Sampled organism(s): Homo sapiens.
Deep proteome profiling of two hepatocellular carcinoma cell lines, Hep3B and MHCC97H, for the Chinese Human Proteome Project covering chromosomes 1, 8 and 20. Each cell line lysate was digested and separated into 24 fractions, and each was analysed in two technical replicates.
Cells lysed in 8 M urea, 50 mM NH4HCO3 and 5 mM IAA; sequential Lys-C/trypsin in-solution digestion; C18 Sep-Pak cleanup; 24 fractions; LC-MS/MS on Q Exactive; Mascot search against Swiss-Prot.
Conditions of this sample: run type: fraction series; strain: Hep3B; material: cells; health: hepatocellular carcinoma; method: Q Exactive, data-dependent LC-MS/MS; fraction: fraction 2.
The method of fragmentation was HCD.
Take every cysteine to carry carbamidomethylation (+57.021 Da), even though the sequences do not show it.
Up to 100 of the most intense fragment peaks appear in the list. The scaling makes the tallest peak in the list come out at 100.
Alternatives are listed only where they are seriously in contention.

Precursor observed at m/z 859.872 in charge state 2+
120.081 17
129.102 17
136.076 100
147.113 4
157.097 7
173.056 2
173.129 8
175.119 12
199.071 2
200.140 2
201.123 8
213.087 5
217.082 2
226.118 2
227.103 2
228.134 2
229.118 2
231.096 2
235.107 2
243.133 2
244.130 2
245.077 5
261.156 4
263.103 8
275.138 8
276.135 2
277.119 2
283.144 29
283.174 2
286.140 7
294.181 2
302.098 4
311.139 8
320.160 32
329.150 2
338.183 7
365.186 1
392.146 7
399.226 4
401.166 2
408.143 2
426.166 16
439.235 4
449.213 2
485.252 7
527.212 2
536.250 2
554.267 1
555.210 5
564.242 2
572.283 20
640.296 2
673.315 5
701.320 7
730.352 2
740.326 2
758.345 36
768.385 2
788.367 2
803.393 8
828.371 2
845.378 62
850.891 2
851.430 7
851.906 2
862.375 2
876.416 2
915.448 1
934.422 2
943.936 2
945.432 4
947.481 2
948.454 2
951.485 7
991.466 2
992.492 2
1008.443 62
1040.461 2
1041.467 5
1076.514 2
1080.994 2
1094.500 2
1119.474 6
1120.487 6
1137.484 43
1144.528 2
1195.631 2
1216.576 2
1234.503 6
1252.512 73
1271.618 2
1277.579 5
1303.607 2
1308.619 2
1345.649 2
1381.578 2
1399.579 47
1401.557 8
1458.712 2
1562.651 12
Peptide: GVYFDEYSGESFYR 99%
PTMs: none
Chemical formula: C80H103N17O26
Explained intensity: 78%
Backbone bonds with an ion: 12 of 13
Protein: Probable arginine--tRNA ligase, mitochondrial (RARS2, Q5T160)
Location: 260-273
Protein's organism: Homo sapiens
Order not shown by the fragments: G1-V2
Fragment annotation:
120.081: imm F
129.102: a2+
136.076: imm Y
157.097: b2+
175.119: y1+
199.071: ES-H2O internal
217.082: ES internal
235.107: SF internal
245.077: DE internal
263.103: FD internal
283.144: YF-CO internal
311.139: YF internal
320.160: b3+
338.183: y2+
392.146: FDE internal
408.143: DEY internal
426.166: YFD internal
449.213: b4-H2O+
485.252: y3+
527.212: ESFY internal
554.267: y4-H2O+
555.210: YFDE internal
564.242: b5-H2O+
572.283: y4+
701.320: y5+
758.345: y6+
845.378: y7+
1008.443: y8+
1119.474: y9-H2O+
1120.487: y9-H2O+ M+1
1137.484: y9+
1234.503: b11+
1252.512: y10+
1399.579: y11+
1562.651: y12+